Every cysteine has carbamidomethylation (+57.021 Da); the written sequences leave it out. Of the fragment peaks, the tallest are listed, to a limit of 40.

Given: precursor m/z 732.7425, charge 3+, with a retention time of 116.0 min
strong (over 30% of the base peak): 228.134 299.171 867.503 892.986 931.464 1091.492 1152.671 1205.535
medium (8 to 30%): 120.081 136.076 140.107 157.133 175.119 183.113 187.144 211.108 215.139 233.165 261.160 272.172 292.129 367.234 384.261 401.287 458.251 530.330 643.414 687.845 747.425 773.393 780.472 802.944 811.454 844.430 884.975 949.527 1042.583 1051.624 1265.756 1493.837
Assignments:
- imm Y, 136.08
- y1, 175.12
- internal LT-CO, 187.14
- b2-NH3, 211.11
- internal LT, 215.14
- b2, 228.13
- internal YQ, 292.13
- b3, 299.17
- y3-NH3, 384.26
- y3, 401.29
- y4, 530.33
- y5, 643.41
- y12^2, 747.43
- y6, 780.47
- y13-NH3^2, 802.94
- y13^2, 811.45
- y7, 867.50
- y14^2, 892.99
- b8, 931.46
- y15^2, 949.53
- y8, 1051.62
- y9, 1152.67
- y10, 1265.76
- y12, 1493.84
Peptide: LNAIYQNNLTK[+56.0262]SHIEIIR
Reliability: 90%
Elemental formula: C98H162N28O29 | Matched intensity: 66% | Organism: Homo sapiens | Observed mass: 2195.206 Da | Residues the ladder does not order: L1-N2

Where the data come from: The study covers Escherichia coli and Homo sapiens. Recorded for this sample: strain: A549; material: cells; treatment: 4% formaldehyde fixation; dose: 1 mM labeling reagent; time: 30 min labeling; medium: Ham's F-12K with 10% FBS. The protease here was trypsin. Which instrument and fragmentation? Orbitrap Eclipse and HCD.